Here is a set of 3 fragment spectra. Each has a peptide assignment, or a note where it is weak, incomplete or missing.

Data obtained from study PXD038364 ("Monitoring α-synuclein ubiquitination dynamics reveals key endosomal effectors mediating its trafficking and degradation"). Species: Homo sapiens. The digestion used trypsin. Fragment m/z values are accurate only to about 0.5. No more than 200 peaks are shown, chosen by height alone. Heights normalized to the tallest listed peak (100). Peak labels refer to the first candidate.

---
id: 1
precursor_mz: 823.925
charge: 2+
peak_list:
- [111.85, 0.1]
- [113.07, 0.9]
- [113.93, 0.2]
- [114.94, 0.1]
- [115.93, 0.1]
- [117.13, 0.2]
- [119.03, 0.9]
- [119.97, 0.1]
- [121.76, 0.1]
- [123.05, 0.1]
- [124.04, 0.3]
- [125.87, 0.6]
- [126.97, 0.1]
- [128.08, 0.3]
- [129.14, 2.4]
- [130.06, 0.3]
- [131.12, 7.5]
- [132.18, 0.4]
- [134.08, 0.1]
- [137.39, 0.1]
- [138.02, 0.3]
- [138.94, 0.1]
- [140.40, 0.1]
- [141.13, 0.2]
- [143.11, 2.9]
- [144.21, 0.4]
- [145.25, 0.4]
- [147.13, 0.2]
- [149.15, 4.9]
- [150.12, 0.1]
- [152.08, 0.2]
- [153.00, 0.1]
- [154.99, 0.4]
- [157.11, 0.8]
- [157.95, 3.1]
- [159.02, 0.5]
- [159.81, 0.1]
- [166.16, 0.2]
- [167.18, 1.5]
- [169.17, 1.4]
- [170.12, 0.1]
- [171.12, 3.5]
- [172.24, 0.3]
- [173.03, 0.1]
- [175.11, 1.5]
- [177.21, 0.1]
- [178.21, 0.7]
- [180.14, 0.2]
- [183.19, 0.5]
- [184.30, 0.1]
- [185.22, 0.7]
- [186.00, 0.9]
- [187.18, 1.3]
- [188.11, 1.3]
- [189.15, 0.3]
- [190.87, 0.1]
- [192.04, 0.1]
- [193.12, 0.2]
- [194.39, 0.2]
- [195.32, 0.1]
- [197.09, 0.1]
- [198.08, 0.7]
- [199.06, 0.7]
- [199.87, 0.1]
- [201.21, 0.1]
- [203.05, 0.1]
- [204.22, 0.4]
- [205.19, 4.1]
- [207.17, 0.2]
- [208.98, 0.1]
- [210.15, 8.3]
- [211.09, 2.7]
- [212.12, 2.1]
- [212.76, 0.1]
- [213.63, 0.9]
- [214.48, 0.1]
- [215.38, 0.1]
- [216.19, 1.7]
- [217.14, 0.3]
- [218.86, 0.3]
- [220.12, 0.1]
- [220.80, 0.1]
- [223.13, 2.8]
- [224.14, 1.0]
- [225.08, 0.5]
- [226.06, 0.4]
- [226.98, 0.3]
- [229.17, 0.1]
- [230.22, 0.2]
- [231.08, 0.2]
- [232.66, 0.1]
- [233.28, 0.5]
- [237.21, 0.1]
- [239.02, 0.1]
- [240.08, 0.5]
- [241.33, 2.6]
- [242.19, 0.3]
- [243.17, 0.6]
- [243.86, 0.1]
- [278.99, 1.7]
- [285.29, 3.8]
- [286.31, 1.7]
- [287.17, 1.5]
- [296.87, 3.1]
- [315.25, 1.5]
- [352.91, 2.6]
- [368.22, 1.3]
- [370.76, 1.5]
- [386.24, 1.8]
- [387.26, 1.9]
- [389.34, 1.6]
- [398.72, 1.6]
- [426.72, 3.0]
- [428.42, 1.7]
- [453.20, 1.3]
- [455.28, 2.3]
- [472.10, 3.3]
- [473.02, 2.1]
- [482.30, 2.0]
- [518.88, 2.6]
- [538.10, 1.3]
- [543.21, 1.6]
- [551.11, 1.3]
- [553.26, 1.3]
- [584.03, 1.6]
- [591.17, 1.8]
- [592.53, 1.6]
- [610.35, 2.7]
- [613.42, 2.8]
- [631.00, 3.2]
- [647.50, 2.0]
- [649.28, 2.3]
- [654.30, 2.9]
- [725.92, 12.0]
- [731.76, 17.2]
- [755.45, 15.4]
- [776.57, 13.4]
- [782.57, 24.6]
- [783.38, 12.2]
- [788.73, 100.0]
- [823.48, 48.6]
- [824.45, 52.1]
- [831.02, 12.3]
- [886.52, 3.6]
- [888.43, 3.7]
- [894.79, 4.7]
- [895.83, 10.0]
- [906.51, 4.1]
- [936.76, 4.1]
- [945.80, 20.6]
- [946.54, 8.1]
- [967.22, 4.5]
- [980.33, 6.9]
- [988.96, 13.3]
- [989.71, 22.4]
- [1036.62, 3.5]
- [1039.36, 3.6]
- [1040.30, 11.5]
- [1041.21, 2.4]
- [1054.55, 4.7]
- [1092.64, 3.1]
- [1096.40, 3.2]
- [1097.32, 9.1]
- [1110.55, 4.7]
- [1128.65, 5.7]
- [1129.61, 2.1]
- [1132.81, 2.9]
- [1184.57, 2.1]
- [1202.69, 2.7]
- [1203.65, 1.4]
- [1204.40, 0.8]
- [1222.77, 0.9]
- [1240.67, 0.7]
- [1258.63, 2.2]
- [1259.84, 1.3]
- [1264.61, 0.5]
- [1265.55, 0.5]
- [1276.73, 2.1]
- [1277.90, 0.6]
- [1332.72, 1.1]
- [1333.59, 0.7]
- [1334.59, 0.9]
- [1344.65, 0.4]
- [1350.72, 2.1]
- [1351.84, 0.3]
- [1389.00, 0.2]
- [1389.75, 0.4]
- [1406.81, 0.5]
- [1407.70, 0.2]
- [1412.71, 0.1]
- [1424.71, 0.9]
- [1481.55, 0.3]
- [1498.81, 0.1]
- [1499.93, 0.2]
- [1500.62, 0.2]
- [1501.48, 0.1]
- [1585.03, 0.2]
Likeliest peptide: no confident match

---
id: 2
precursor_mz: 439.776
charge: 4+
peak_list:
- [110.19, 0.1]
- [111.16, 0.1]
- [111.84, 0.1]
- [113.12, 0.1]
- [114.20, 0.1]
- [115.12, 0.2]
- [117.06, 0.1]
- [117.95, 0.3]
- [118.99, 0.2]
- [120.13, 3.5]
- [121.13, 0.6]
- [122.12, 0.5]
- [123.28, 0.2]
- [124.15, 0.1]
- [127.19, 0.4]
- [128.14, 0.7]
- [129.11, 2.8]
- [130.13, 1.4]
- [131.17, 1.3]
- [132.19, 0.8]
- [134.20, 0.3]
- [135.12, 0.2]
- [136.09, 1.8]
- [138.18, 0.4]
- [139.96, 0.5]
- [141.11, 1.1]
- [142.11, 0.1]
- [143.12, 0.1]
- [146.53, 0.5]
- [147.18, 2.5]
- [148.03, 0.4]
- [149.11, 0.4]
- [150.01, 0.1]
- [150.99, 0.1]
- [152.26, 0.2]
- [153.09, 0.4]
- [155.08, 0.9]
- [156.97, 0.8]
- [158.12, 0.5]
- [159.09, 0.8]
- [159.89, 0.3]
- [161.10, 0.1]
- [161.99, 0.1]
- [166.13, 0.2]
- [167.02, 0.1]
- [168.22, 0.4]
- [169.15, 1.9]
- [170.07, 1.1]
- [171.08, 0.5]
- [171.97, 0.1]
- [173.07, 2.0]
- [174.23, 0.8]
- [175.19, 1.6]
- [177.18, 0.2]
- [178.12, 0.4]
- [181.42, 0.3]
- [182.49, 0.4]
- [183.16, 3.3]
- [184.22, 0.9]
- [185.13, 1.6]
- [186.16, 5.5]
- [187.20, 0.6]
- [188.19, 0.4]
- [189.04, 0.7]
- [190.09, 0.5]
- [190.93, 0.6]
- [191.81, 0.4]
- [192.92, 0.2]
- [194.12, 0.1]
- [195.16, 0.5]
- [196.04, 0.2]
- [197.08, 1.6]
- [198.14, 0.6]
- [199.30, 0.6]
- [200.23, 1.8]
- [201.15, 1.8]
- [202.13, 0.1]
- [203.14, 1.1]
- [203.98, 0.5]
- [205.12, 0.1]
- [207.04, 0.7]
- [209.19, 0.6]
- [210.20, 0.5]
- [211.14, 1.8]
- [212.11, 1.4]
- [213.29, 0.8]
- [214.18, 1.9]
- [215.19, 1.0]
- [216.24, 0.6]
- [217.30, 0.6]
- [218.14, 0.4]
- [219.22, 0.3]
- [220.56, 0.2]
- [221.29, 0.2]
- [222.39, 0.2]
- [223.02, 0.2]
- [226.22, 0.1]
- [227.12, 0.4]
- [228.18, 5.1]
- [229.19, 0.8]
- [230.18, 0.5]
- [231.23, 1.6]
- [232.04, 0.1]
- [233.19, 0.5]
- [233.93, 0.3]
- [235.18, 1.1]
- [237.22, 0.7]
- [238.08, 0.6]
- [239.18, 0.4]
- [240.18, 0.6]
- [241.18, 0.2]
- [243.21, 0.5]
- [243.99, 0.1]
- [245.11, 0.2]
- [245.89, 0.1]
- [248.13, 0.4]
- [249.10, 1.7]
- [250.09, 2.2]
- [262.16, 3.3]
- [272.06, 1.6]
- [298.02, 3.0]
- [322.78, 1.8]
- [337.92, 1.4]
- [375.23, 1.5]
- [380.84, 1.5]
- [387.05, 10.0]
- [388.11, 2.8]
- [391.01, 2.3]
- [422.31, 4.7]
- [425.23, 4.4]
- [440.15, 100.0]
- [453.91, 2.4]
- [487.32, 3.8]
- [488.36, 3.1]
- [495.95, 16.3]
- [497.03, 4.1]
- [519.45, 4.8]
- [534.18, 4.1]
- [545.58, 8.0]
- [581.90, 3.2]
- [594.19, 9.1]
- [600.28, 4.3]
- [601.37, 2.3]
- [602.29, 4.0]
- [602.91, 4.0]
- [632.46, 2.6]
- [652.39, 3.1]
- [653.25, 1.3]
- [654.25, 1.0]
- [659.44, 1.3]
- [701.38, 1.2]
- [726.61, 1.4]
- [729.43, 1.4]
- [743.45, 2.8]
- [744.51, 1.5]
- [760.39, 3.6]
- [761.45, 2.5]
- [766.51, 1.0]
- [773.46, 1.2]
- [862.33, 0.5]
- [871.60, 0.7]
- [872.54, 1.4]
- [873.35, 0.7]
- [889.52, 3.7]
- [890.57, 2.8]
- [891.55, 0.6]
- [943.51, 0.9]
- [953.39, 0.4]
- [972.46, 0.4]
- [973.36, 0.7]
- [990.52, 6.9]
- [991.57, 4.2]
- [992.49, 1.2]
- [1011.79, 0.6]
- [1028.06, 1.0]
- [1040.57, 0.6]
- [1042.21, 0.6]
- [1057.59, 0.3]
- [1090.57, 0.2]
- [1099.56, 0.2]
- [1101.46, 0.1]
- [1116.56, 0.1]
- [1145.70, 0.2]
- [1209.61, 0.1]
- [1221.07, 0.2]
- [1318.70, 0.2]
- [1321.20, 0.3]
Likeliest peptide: unidentified

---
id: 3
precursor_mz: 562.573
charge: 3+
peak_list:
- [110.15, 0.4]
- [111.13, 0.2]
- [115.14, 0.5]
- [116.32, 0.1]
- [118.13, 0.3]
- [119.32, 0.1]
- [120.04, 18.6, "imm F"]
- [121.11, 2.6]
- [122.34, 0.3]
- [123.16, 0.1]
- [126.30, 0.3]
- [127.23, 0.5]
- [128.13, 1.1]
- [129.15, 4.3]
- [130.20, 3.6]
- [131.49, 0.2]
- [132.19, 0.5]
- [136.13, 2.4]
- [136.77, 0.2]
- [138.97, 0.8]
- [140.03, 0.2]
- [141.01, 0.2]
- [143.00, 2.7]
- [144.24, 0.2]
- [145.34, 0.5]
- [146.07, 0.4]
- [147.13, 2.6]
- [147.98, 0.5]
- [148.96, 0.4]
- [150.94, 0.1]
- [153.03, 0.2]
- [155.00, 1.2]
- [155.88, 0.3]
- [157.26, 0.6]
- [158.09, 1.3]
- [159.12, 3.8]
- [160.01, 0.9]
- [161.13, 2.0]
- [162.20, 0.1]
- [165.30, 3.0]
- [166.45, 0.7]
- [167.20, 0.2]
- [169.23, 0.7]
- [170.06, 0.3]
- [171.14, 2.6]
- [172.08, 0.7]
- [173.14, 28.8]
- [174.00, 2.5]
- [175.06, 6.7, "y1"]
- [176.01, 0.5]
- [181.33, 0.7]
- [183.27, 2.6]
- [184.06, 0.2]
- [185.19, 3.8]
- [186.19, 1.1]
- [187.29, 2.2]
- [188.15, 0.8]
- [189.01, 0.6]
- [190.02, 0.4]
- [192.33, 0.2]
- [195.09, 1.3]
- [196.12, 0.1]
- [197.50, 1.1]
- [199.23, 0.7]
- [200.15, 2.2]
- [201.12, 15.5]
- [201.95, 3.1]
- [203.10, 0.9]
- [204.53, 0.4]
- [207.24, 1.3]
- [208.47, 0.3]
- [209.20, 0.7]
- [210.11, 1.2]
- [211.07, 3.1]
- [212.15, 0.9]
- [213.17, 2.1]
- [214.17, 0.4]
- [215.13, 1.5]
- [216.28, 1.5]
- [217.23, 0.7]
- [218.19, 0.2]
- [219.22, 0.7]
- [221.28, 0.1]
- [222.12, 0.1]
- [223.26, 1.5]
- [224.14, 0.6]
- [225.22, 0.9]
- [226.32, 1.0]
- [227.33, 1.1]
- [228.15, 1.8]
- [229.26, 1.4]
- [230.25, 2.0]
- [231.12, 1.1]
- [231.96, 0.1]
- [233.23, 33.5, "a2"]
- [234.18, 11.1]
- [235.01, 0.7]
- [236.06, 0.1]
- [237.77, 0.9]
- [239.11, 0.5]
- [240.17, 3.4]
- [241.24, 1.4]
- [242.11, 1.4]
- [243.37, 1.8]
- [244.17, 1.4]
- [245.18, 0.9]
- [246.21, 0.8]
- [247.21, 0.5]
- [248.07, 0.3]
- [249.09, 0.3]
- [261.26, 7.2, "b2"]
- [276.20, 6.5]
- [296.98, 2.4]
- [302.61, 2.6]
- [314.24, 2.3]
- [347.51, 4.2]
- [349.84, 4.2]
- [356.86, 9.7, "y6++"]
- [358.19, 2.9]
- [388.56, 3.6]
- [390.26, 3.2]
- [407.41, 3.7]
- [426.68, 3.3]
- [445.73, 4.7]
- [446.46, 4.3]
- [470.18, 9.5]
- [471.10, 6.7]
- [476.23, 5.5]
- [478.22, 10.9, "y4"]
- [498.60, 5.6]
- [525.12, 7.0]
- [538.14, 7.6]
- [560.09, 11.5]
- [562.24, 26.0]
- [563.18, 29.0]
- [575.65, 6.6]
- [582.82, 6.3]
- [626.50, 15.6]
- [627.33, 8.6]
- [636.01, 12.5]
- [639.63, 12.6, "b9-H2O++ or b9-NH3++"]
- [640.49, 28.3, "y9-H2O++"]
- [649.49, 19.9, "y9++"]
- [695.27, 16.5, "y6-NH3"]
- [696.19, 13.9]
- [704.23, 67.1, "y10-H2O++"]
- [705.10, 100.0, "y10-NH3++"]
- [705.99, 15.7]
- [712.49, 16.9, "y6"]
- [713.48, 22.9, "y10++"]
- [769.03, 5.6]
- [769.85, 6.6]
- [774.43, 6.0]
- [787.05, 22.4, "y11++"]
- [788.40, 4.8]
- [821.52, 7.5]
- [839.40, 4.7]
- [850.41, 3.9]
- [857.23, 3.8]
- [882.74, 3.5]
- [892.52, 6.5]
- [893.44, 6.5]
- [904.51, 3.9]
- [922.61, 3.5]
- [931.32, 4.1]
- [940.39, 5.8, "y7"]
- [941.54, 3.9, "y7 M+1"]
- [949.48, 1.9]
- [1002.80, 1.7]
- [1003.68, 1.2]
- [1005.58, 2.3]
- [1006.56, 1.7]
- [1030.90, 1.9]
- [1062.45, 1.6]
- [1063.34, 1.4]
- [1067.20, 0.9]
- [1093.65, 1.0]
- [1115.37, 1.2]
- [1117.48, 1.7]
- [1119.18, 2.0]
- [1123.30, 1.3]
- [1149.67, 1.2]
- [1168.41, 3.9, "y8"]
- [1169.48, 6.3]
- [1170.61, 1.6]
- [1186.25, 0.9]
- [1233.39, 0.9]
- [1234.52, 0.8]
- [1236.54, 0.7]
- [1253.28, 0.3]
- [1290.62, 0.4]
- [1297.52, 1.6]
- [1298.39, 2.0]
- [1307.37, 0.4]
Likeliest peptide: LFQEC[+125.0477]C[+125.0477]PHSTDR
Match confidence: 90%
Protein: Heterogeneous nuclear ribonucleoprotein K (HNRNPK, P61978)